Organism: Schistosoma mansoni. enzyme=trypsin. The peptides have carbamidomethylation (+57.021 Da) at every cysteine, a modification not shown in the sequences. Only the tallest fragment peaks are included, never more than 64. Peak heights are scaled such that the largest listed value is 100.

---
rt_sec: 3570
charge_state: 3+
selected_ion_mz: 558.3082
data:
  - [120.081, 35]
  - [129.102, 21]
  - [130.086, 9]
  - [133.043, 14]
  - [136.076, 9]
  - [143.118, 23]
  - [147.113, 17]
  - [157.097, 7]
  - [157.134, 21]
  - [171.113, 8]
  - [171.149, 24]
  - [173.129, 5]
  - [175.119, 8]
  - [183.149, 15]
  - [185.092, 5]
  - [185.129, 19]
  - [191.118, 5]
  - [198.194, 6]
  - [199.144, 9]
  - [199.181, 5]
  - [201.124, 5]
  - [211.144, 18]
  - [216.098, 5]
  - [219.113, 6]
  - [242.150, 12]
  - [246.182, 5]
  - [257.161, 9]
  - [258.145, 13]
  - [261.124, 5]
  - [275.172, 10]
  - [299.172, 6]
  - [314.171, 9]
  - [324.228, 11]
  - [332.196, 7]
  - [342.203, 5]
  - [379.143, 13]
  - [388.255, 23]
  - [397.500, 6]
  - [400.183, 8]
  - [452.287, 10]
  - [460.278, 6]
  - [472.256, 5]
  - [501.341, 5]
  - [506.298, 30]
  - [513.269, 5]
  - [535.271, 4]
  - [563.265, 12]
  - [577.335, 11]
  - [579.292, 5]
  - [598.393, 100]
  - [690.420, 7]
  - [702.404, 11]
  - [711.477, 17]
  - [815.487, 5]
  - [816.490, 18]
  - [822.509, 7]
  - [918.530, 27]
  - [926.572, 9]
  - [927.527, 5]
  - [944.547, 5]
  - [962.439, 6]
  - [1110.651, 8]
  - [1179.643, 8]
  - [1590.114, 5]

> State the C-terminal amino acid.
K = lysine.

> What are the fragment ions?
F immonium (120.081) | y1-H2O (129.102) | y1-NH3 (130.086) | C(cam) immonium (133.043) | y1 (147.113) | int PS-CO (157.097) | a2 (157.134) | int LP-CO (183.149) | int PS (185.092) | b2 (185.129) | int AF-CO (191.118) | int LP (211.144) | int SQ (216.098) | int AF (219.113) | int QL (242.150) | y2-H2O (257.161) | y2-NH3 (258.145) | y2 (275.172) | int LPI (324.228) | b3 (332.196) | int FAC (379.143) | y3 (388.255) | int PSSQ (400.183) | int QLPI (452.287) | y4 (501.341) | int PSSQL (513.269) | a5 (535.271) | b5 (563.265) | y5 (598.393) | y6 (711.477) | y7-NH3 (822.509) | y8 (926.572) | b9 (962.439) | y10 (1110.651)

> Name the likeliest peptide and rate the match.
IAFACPSSQLPILQK
Probability: 0.99
Runners-up: nothing close
Probably mixed in: VVDLLAPYVK [z=2] - b2 (199.144) | y2 (246.182) | b3 (314.171) | y4 (506.298) | y5 (577.335) | y6 (690.420) | y8 (918.530)